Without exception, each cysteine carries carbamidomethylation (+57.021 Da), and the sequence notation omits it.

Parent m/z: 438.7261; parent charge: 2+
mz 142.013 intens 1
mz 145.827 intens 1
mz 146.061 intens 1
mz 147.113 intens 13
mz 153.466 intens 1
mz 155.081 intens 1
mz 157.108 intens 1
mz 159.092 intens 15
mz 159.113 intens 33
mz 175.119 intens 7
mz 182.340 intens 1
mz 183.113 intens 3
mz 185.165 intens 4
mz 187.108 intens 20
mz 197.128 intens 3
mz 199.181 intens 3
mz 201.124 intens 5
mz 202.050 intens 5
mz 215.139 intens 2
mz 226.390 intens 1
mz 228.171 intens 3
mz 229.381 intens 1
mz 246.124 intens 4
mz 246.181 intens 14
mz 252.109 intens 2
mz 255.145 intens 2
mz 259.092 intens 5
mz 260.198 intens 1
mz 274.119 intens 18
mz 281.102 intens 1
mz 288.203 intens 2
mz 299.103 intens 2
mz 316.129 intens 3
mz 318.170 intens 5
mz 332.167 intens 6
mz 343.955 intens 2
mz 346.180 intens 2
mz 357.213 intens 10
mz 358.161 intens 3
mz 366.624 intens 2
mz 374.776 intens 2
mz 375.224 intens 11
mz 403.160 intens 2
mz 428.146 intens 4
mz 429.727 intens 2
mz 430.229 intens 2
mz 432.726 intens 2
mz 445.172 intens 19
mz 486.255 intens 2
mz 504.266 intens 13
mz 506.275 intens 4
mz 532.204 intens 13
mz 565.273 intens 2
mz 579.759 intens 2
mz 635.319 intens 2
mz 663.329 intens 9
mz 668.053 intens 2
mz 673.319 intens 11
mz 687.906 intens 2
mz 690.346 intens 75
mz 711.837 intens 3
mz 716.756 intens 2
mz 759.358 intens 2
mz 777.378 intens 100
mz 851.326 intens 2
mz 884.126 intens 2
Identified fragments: [(777.378, "y6"), (690.346, "y5"), (159.113, "a2"), (187.108, "b2"), (445.172, "int(WEE)"), (274.119, "int(SW)"), (159.092, "immonium W"), (246.181, "y2"), (504.266, "y4"), (532.204, "int(SWEE)"), (147.113, "y1"), (375.224, "y3"), (673.319, "y5-NH3"), (357.213, "y3-H2O"), (259.092, "int(EE)"), (246.124, "int(SW-CO)"), (228.171, "y2-H2O"), (316.129, "int(WE)"), (358.161, "int(EEV)"), (403.160, "int(SWE)"), (486.255, "y4-H2O")]
Putative peptide: VSWEEVK - 99%
Mods: none
Elemental formula: C40H61N9O13
Explained intensity: 77%
Protein's organism: Mus musculus
Neutral mass: 875.438 Da

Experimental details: Biological source: Mus musculus. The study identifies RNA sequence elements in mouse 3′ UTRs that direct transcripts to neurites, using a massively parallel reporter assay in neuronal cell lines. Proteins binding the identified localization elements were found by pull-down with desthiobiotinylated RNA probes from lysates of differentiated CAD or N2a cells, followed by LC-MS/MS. Experimental condition: material: RNA pull-down eluate from differentiated neuronal cell lysate; extract: desthiobiotinylated RNA affinity purification. Proteins were cut into peptides with trypsin. Analysis was carried out on Q Exactive HF. Note that fragments of known charge are reported as if singly charged.